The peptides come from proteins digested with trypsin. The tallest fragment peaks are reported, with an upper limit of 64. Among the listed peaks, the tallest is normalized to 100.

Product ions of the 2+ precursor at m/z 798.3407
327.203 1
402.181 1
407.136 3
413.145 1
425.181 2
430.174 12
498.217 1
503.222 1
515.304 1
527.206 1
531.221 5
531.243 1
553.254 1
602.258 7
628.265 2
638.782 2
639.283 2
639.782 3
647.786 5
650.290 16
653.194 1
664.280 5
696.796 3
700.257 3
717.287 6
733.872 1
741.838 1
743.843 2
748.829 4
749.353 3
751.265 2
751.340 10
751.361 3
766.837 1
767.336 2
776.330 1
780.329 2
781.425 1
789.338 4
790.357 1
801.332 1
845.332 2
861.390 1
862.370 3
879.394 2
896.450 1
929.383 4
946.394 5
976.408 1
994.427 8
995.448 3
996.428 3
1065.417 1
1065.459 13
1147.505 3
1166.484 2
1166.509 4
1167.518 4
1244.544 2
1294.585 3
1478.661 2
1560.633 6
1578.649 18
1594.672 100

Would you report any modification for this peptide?
Yes - phosphorylation on T12.

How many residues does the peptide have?
Residue count: 14.

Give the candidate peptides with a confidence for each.
WDQTADQTPGAT[Phospho]PK
Estimated probability: 99%

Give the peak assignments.
425.18 (y3) | 650.29 (y6) | 751.34 (y7) | 879.39 (y8) | 994.43 (y9) | 1065.46 (y10) | 1166.51 (y11) | 1294.59 (y12) | 647.79 (y12²⁺) | 430.17 (b3) | 531.22 (b4) | 602.26 (b5) | 717.29 (b6) | 845.33 (b7) | 946.39 (b8) | 327.20 (y3-H3PO4) | 781.43 (y8-H3PO4) | 861.39 (y8-H2O) | 862.37 (y8-NH3) | 896.45 (y9-H3PO4) | 976.41 (y9-H2O) | 638.78 (y12-H2O²⁺) | 639.28 (y12-NH3²⁺) | 696.80 (y13-NH3²⁺) | 413.15 (b3-NH3) | 700.26 (b6-NH3) | 402.18 (a3) | 503.22 (a4) | 749.35 (p-H3PO4²⁺) | 789.34 (p-H2O²⁺) | 407.14 (internal PGAT[Phospho]) | 639.78 (y12-NH3²⁺ iso1) | 1167.52 (y11 iso1)

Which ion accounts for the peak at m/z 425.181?
m/z 425.181 is due to y3, that is, the last 3 residues (TPK), charge 1+.

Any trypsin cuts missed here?
Count: 0.

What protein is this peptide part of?
Splicing factor 3B subunit 1 (SF3B1, O75533), residues 200 to 213.

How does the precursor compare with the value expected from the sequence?
The error is +0.2 ppm, given a calculated m/z of 798.3405.